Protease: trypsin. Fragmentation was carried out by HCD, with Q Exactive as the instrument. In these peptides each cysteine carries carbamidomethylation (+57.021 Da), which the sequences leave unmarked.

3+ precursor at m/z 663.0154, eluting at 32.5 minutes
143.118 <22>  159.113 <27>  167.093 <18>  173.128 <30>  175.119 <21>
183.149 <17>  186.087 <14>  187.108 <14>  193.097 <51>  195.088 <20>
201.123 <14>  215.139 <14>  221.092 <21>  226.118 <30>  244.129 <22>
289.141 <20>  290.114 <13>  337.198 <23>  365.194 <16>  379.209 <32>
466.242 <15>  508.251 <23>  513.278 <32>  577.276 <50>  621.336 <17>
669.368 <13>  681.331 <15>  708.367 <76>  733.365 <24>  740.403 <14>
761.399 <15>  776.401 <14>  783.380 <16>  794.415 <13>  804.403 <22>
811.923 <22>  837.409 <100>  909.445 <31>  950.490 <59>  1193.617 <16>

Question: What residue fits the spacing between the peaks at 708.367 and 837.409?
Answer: The peaks are 129.042 apart, matching glutamate (E) with residue mass 129.043.

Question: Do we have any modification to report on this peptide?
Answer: No, there is none to report.

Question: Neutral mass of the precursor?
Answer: It is 1986.024 Da, since (m/z − 1.00728) × 3 gives that value.

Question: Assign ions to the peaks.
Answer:
175.119 → y1 +R
379.209 → y3 +GF
508.251 → y4 +E
621.336 → y5 +I
708.367 → y6 +S
837.409 → y7 +E
950.490 → y8 +L
1193.617 → y10 +DK
761.399 → y14 2+
811.923 → y15 2+ +T
365.194 → b4
466.242 → b5 +T
681.331 → b8 +GGT
794.415 → b9 +I
909.445 → b10 +D
776.401 → b9-H2O
143.118 → a2
337.198 → a4
167.093 → internal GH-CO
173.128 → internal SI-CO
195.088 → internal GH
201.123 → internal SI
215.139 → internal TI
244.129 → internal DK

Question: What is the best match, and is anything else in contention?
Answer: GLGHTGGTIDKLESIEGFR
Confidence: very strong
Next best: none

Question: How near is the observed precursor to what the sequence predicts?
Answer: Compared with the calculated m/z (663.0130), the error amounts to +3.7 ppm.

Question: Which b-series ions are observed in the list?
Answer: b4, b5, b8, b9 and b10.